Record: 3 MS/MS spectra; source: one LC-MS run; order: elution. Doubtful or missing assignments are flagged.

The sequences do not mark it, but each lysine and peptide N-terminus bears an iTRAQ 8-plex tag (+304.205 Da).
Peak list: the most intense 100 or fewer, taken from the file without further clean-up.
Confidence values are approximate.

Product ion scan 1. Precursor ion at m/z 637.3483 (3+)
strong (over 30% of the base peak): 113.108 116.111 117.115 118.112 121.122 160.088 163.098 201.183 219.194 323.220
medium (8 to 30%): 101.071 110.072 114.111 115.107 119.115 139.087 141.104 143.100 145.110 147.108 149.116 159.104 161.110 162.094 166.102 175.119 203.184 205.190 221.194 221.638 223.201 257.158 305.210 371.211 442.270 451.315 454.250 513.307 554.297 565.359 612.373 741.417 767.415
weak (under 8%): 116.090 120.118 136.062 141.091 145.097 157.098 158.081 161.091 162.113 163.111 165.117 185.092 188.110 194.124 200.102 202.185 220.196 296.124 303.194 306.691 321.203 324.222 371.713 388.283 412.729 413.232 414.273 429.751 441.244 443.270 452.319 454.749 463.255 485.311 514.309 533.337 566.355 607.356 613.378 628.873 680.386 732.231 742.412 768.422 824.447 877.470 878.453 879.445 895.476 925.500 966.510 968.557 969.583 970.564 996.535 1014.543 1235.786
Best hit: HAVETTAQSDNK picked at isotope +1 - 99%
Intensity explained: 51% | Backbone bonds with an ion: 10 of 11 | Source protein: H(+)-transporting two-sector ATPase (A0A3Q1EBH5)
What each peak is:
y1	451.315
y2	565.359
y3	680.386
y4	767.415
y5	895.476
y6	966.510
b1	442.270
b1++	221.638
b2	513.307
b2++	257.158
b3	612.373
b3++	306.691
b4	741.417
b4++	371.211
b7	1014.543
y5-H2O	877.470
y5-NH3	878.453
b5-H2O	824.447
b5-H2O++	412.729
b6-H2O	925.500
b6-H2O++	463.255
b7-H2O	996.535
a1	414.273
a2	485.311
immonium Q	101.071
immonium H	110.072
intact tag	305.210
tag reporter	113.108
tag reporter	114.111
tag reporter	115.107
tag reporter	116.111
tag reporter	117.115
tag reporter	118.112
tag reporter	119.115
tag reporter	120.118
tag reporter	121.122
b4++ M+1	371.713
b5-H2O++ M+1	413.232
b1 M+1	443.270
y1 M+1	452.319
b2 M+1	514.309
b3 M+1	613.378
y4 M+1	768.422

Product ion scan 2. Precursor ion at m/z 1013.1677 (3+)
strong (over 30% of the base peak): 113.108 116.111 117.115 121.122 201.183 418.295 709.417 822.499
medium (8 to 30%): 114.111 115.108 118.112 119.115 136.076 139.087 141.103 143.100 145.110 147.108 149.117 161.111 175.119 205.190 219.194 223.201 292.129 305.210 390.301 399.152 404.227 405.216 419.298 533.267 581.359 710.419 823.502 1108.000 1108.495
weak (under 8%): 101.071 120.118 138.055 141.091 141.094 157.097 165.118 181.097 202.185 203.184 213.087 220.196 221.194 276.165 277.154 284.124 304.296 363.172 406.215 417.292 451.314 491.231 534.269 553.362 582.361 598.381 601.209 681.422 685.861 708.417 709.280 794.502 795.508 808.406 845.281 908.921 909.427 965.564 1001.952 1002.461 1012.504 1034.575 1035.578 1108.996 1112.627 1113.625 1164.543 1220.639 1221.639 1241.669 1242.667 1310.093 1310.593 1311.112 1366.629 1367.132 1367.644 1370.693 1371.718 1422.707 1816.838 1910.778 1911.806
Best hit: IYQLPDADSDEDEEFKEQTR picked at isotope +1 - 99%
Intensity explained: 72% | Backbone bonds with an ion: 15 of 19 | Source protein: Zgc:63587 (A0A3Q1FRI8)
What each peak is:
y1	175.119
y2	276.165
y3	404.227
y4	533.267
y5	965.564
y6	1112.627
y7	1241.669
y8	1370.693
y8++	685.861
y12	1816.838
y12++	908.921
y14++	1001.952
y16++	1108.000
y17++	1164.543
y19++	1310.093
b1	418.295
b2	581.359
b3	709.417
b4	822.499
b6	1034.575
b8	1220.639
b10	1422.707
a1	390.301
a2	553.362
a3	681.422
a4	794.502
int(PD)	213.087
int(PDA)	284.124
int(YQ)	292.129
int(PDAD)	399.152
int(PDADSD)	601.209
immonium Q	101.071
immonium Y	136.076
intact tag	305.210
tag reporter	113.108
tag reporter	114.111
tag reporter	115.108
tag reporter	116.111
tag reporter	117.115
tag reporter	118.112
tag reporter	119.115
tag reporter	120.118
tag reporter	121.122
b1 M+1	419.298
y4 M+1	534.269
b2 M+1	582.361
b3 M+1	710.419
a4 M+1	795.508
b4 M+1	823.502
y12++ M+1	909.427
y14++ M+1	1002.461
b6 M+1	1035.578
y16++ M+1	1108.495
y16++ M+2	1108.996
y6 M+1	1113.625
b8 M+1	1221.639
y7 M+1	1242.667
y19++ M+1	1310.593

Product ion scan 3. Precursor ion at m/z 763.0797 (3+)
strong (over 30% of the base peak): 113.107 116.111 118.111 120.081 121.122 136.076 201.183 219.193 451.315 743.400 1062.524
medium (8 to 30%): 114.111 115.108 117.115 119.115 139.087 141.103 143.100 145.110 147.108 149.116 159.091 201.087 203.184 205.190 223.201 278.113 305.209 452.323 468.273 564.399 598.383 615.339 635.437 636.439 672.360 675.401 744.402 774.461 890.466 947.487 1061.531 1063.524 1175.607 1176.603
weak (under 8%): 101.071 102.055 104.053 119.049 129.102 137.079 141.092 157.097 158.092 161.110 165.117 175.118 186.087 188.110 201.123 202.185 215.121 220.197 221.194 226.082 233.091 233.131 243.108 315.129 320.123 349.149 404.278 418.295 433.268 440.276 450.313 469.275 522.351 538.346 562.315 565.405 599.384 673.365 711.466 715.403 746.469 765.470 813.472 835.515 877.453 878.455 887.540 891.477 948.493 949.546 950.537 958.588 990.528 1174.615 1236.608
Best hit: YFGAFGNLYN[+0.9840]AEAIK - 55%; alternatively YFGAFGN[+0.9840]LYNAEAIK - 35%; alternatively YFGAFGNLYNAEAIK picked at isotope +1 - 5%
What each peak is (top candidate):
y1	451.315
y2	564.399
y3	635.437
y5	835.515
y6	950.537
b1	468.273
b2	615.339
b3	672.360
b4	743.400
b5	890.466
b6	947.487
b7	1061.531
b8	1174.615
y4-H2O	746.469
a1	440.276
a4	715.403
immonium E	102.055
immonium Y	136.076
intact tag	305.209
tag reporter	113.107
tag reporter	114.111
tag reporter	115.108
tag reporter	116.111
tag reporter	117.115
tag reporter	118.111
tag reporter	119.115
tag reporter	121.122
immonium Y M+1	137.079
b1 M+1	469.275
y2 M+1	565.405
y3 M+1	636.439
b3 M+1	673.365
b4 M+1	744.402
b5 M+1	891.477
b6 M+1	948.493

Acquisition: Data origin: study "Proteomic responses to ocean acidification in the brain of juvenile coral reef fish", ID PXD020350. The specimen is from Acanthochromis polyacanthus. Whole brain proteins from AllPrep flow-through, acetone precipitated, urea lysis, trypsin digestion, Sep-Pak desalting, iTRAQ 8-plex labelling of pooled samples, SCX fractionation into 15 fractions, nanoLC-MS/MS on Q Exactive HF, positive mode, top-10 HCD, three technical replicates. Digestion: trypsin. The instrument was Q Exactive HF.